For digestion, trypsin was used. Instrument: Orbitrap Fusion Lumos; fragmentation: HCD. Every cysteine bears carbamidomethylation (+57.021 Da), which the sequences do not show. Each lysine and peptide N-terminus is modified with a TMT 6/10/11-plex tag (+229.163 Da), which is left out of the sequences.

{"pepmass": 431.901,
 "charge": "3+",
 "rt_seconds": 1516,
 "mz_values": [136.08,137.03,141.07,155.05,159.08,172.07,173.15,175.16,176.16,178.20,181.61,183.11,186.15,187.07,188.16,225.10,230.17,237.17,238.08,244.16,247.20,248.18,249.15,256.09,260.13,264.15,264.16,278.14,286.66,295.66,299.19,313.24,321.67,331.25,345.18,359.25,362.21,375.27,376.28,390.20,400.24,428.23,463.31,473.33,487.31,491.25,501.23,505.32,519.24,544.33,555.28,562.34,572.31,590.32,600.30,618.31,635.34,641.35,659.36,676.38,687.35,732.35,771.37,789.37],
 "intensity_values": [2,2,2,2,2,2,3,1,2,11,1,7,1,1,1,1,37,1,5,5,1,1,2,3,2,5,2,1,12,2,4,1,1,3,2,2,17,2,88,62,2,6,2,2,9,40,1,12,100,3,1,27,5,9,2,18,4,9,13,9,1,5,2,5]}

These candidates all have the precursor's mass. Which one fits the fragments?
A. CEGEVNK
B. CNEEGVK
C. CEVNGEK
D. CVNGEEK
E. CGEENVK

Pick C, CEVNGEK. The matched b and y ions number 3 for A, 2 for B, 9 for C, 4 for D and 2 for E.

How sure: 0.99
Interpreted peaks: internal-GE-CO at 159.08; internal-NG at 172.07; internal-GE at 187.07; intact tag at 230.17; y2-H2O 2+ at 244.16; y1-NH3 at 359.25; a1 at 362.21; y1 at 376.28; b1 at 390.20; y2-H2O at 487.31; a2 at 491.25; b2-H2O at 501.23; y2 at 505.32; b2 at 519.24; y3-H2O at 544.33; y3 at 562.34; a3 at 590.32; b3-H2O at 600.30; b3 at 618.31; y4-NH3 at 659.36; y4 at 676.38; b4 at 732.35; b5-H2O at 771.37; b5 at 789.37